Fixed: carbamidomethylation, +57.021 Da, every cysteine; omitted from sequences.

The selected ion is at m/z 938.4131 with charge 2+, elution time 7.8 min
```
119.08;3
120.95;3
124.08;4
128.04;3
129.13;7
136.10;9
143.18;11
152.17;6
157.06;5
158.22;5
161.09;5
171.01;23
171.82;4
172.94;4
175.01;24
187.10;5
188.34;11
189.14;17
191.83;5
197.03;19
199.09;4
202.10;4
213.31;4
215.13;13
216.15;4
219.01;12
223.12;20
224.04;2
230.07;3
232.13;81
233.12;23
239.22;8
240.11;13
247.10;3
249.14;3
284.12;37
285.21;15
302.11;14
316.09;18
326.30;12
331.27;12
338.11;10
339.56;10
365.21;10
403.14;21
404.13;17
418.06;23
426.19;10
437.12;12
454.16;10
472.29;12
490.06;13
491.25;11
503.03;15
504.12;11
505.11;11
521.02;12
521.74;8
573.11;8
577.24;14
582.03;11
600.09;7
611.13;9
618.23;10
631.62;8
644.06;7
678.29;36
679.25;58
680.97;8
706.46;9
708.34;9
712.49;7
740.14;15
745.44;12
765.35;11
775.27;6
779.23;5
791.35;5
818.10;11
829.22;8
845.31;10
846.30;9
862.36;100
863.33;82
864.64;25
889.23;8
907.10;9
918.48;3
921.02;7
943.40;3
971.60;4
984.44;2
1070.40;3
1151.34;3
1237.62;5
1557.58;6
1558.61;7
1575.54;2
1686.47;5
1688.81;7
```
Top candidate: STLTSSYNCPSPYADGR [99%]
Mods: only the fixed ones; Chemical formula: C78H118N22O30S; Calculated monoisotopic mass: 1874.8105 Da; Matched intensity: 38%; Backbone bonds with an ion: 11 of 16; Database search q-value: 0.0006; Measured neutral mass: 1874.812 Da; Order not shown by the fragments: S1-T2, Y7-C9, P12-Y13, A14-D15
Fragment matches: 175.01 is y1; 232.13 is y2; 418.06 is y4; 678.29 is y6; 765.35 is y7; 862.36 is y8; 189.14 is b2; 302.11 is b3; 403.14 is b4; 490.06 is b5; 577.24 is b6; 157.06 is y1-H2O; 215.13 is y2-NH3; 845.31 is y8-NH3; 1557.58 is y14-NH3; 171.01 is b2-H2O; 284.12 is b3-H2O; 472.29 is b5-H2O; 161.09 is a2; 136.10 is Y immonium

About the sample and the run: Peptides were produced with trypsin as the protease. The measurements were made on Orbitrap Fusion Lumos. Low-resolution MS/MS; allow 0.5 m/z on fragment masses.